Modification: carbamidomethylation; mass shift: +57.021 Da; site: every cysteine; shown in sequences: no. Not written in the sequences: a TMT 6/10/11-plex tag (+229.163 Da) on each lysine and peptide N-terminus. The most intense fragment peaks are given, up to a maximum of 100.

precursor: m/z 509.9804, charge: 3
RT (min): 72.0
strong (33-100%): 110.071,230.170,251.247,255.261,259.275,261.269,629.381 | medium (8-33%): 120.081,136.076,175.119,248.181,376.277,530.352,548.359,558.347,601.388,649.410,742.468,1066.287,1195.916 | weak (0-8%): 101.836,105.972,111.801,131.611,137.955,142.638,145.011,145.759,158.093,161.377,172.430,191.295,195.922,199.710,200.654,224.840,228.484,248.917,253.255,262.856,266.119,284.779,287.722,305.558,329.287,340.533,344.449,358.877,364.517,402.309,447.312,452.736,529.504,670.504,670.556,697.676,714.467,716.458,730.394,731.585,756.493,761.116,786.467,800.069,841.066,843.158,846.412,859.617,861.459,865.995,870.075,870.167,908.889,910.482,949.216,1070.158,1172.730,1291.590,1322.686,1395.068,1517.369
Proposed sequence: INTALHTTAK
Posterior probability: 99%
Alternatives: none close
Elemental formula: C62[13C]8H120N16[15N]2O19; Monoisotopic mass: 1526.9186 Da; Intensity explained: 31%; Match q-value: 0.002; Protein: EF-hand domain-containing protein (MGAL_10B051891, A0A8B6DN95); Protein's organism: Mytilus galloprovincialis; Neutral mass: 1526.919 Da
Identified fragments: 110.071 (Imm-H), 230.170 (intact tag), 376.277 (y1), 447.312 (y2), 530.352 (a3), 548.359 (y3), 558.347 (b3), 601.388 (a4), 629.381 (b4), 649.410 (y4), 714.467 (a5), 742.468 (b5), 786.467 (y5)

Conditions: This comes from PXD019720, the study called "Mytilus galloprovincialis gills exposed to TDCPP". The biological material was derived from Mytilus galloprovincialis. Enzymatic digestion was performed using trypsin. Spectra from LTQ Orbitrap Elite.